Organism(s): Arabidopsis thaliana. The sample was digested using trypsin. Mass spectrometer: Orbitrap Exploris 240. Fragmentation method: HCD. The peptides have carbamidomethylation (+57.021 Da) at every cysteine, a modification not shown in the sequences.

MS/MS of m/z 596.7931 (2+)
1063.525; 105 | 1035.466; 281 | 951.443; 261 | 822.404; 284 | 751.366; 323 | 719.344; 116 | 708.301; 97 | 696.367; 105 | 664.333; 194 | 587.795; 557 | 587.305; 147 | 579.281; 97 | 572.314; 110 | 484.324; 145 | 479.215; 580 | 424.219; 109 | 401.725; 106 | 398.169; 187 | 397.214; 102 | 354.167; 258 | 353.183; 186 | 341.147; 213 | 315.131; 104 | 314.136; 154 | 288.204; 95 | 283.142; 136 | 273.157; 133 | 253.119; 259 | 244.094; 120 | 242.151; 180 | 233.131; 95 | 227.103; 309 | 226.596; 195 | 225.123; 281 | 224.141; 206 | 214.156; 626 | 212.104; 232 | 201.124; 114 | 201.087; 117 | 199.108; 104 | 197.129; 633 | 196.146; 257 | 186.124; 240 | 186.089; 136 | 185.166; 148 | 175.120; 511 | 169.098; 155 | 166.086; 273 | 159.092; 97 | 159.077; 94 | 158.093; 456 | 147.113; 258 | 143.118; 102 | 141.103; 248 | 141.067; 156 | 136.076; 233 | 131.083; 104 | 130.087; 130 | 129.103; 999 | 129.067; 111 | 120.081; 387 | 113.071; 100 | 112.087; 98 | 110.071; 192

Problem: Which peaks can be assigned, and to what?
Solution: 166.086 (y1 +F) | 253.119 (y2 +S) | 479.215 (y4 +PE) | 664.333 (y6 +GK) | 751.366 (y7 +S) | 822.404 (y8 +A) | 951.443 (y9 +E) | 242.151 (b2 +QL) | 224.141 (b2-H2O) | 225.123 (b2-NH3) | 353.183 (b3-H2O) | 354.167 (b3-NH3) | 424.219 (b4-H2O) | 696.367 (b7-H2O) | 397.214 (b8-H2O^2) | 214.156 (a2) | 587.795 (p-H2O^2) | 273.157 (int(SGK)) | 314.136 (int(PES)) | 120.081 (imm(F))

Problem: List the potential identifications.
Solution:
#1 QLEASGKPESF	almost certain, 99%

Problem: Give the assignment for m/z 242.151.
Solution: Assignment for m/z 242.151: b2, i.e. the first 2 residues (QL), charge 1+.

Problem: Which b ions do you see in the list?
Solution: b2.

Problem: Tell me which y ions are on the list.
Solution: y1, y2, y4, y6, y7, y8 and y9.

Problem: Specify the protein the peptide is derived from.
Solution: Oxygen-evolving enhancer protein 1-2, chloroplastic (PSBO2, Q9S841), residues 216 to 226; it is shared, with other genes numbering 3.